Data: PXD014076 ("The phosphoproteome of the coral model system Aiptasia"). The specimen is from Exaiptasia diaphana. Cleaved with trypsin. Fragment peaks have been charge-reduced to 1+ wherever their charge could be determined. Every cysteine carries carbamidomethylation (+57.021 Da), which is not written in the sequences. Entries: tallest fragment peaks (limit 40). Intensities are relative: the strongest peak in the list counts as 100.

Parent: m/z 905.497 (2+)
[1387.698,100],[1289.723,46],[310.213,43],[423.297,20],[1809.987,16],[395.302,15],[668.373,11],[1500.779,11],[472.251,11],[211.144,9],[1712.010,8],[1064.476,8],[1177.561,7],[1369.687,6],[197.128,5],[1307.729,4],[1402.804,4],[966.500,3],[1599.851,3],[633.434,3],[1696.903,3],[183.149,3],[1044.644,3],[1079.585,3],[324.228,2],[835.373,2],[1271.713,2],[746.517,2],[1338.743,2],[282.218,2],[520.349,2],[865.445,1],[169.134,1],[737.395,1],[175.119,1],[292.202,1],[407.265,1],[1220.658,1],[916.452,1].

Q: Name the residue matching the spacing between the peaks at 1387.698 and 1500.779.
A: Gap 113.081: leucine or isoleucine (L/I), residue mass 113.084.

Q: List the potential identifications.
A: LPVIPILTQS(+79.97)PVPAER (99%)

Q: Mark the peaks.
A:
internal-PV-28: 169.134
y(1): 175.119
a(2): 183.149
internal-PV: 197.128
b(2): 211.144
a(3): 282.218
b(3)-18: 292.202
b(3): 310.213
internal-IPI: 324.228
a(4): 395.302
internal-PVIP: 407.265
b(4): 423.297
y(4): 472.251
b(5): 520.349
b(6): 633.434
y(6): 668.373
y(7)-98: 737.395
b(7): 746.517
y(7): 835.373
y(8)-98: 865.445
y(9)-98: 966.500
b(10)-98: 1044.644
y(9): 1064.476
y(10)-98: 1079.585
y(10): 1177.561
y(12)-98: 1289.723
b(12): 1338.743
y(12)-18: 1369.687
y(12): 1387.698
y(13)-98: 1402.804
y(13): 1500.779
y(14): 1599.851
y(15): 1696.903
precursor: 1809.987

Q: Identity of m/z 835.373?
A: At m/z 835.373: y(7), corresponding to the last 7 residues (SPVPAER), charge 1+.

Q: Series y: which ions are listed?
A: y1, y4, y6, y7, y9, y10, y12, y13, y14 and y15.